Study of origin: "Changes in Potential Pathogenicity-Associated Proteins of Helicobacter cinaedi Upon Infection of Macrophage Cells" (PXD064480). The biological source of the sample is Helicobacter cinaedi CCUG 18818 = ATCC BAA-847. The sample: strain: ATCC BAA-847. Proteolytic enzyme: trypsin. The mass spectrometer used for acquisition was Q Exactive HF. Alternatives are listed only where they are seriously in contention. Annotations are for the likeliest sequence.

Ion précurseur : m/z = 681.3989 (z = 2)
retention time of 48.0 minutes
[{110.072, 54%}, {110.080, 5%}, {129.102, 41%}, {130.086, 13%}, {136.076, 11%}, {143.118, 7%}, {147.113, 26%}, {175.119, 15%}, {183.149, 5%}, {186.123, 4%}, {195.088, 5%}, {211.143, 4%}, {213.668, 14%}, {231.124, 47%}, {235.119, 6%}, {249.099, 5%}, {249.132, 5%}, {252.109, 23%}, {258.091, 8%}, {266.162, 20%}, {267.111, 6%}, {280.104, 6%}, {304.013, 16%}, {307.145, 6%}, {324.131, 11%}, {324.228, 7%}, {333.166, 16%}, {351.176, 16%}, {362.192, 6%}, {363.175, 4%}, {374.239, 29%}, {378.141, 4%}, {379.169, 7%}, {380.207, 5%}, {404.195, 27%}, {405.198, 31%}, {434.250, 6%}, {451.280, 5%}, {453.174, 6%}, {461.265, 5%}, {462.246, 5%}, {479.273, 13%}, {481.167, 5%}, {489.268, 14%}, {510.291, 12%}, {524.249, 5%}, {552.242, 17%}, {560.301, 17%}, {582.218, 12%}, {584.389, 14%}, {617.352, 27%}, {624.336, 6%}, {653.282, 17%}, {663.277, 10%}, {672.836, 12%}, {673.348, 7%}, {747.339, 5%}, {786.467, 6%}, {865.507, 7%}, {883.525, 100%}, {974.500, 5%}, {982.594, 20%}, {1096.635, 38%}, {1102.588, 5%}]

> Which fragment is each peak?
imm. H at 110.072, y1-H2O at 129.102, y1-NH3 at 130.086, y1 at 147.113, int(PL-CO) at 183.149, int(PL) at 211.143, b2-NH3 at 249.132, int(HN) at 252.109, b2 at 266.162, int(PLI) at 324.228, int(HNV) at 351.176, b3-H2O at 362.192, b3-NH3 at 363.175, y4 at 374.239, b3 at 380.207, a4 at 451.280, b4-H2O at 461.265, b4-NH3 at 462.246, b4 at 479.273, y5 at 489.268, int(PLIAD) at 510.291, y6 at 560.301, y12²⁺ at 617.352, y8 at 786.467, y9-H2O at 865.507, y9 at 883.525, y10 at 982.594, y11 at 1096.635

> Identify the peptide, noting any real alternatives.
KHNVPLIADGGIK (firm)

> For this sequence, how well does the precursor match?
+0.4 ppm, based on a calculated m/z of 681.3986.

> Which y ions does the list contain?
y1, y4, y5, y6, y8, y9, y10, y11 and y12.

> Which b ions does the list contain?
b2, b3 and b4.

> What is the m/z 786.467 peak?
The annotation at m/z 786.467 is y8, which stands for the last 8 residues (LIADGGIK), charge 1+.